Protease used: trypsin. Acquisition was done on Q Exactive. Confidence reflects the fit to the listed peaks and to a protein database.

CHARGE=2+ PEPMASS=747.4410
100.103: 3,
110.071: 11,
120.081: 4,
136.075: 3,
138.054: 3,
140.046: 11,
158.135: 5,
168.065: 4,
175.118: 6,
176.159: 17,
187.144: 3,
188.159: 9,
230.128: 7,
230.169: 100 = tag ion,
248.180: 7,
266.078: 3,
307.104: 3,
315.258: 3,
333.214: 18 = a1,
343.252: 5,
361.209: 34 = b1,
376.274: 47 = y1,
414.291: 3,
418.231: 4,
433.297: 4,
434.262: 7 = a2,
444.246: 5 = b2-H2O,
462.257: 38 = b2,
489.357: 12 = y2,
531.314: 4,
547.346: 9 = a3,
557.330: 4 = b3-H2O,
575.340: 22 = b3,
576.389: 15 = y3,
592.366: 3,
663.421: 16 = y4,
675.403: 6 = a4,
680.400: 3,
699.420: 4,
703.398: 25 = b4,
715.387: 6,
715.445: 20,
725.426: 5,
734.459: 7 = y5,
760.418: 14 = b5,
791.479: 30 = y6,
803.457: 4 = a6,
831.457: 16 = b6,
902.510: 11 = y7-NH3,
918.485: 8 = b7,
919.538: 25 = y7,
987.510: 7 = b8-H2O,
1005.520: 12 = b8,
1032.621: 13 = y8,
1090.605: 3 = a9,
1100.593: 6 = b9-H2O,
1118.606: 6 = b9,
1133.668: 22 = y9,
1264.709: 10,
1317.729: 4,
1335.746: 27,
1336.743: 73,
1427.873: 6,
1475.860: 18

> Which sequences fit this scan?
[TMT6plex]-MTIQGASSIK[TMT6plex], probability 99%

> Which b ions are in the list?
b1, b2, b3, b4, b5, b6, b7, b8 and b9.

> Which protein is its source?
WD repeat-containing protein 48 homolog (NEMVEDRAFT_v1g185249, A7S3I9), residues 353 to 362.